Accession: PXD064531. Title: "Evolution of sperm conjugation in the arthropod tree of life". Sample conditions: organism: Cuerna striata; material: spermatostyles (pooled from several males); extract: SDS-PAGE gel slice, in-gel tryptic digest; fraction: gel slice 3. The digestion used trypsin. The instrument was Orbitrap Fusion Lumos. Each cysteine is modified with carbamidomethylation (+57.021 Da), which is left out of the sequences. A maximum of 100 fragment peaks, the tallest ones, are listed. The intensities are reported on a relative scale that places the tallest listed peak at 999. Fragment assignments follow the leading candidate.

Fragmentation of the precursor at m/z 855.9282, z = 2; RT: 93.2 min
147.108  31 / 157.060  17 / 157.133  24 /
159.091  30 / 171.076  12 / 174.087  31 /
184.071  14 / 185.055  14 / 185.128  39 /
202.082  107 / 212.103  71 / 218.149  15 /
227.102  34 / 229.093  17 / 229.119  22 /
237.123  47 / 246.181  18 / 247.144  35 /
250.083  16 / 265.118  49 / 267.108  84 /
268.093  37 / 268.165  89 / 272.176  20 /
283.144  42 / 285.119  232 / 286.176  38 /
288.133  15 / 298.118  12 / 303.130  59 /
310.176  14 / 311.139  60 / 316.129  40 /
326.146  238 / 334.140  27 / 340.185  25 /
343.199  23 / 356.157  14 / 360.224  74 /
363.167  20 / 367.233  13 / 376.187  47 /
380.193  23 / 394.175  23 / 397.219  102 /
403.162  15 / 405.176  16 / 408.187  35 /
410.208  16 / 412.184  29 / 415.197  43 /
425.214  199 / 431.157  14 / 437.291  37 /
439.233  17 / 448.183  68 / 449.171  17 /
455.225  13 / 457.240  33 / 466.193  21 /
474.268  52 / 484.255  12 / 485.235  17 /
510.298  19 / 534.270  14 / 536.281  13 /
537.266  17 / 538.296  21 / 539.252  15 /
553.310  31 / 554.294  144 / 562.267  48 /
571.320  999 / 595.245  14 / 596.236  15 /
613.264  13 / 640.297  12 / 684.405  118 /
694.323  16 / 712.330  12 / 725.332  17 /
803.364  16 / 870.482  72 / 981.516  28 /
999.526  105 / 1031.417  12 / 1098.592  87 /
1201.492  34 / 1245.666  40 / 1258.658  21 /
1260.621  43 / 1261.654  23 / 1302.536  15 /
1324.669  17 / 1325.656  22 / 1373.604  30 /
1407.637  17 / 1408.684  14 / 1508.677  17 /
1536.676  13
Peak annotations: 246.181: y(2); 360.224: y(3); 474.268: y(4); 571.320: y(5); 684.405: y(6); 870.482: y(7); 999.526: y(8); 1098.592: y(9); 1245.666: y(10); 202.082: b(2); 303.130: b(3); 466.193: b(4); 613.264: b(5); 712.330: b(6); 343.199: y(3)-17; 457.240: y(4)-17; 554.294: y(5)-17; 981.516: y(8)-18; 184.071: b(2)-18; 185.055: b(2)-17; 285.119: b(3)-18; 448.183: b(4)-18; 449.171: b(4)-17; 595.245: b(5)-18; 596.236: b(5)-17; 694.323: b(6)-18; 174.087: a(2); 212.103: int. PN; 229.093: int. NN; 229.119: int. VE; 237.123: int. TY-28; 247.144: int. FV; 265.118: int. TY; 283.144: int. YF-28; 288.133: int. EW-28; 298.118: int. EW-18; 311.139: int. YF; 316.129: int. EW; 326.146: int. PNN; 376.187: int. FVE; 394.175: int. TYF-18; 410.208: int. YFV; 412.184: int. TYF; 415.197: int. VEW; 425.214: int. PNNV; 439.233: int. IPNN; 539.252: int. YFVE; 562.267: int. FVEW; 159.091: Imm-W
Best hit: NSTYFVEWIPNNVK
How sure: 99%
Lower-ranked matches: nothing close
Elemental formula: C80H115N19O23
Backbone bonds with an ion: 11 of 13
Neutral mass: 1709.842 Da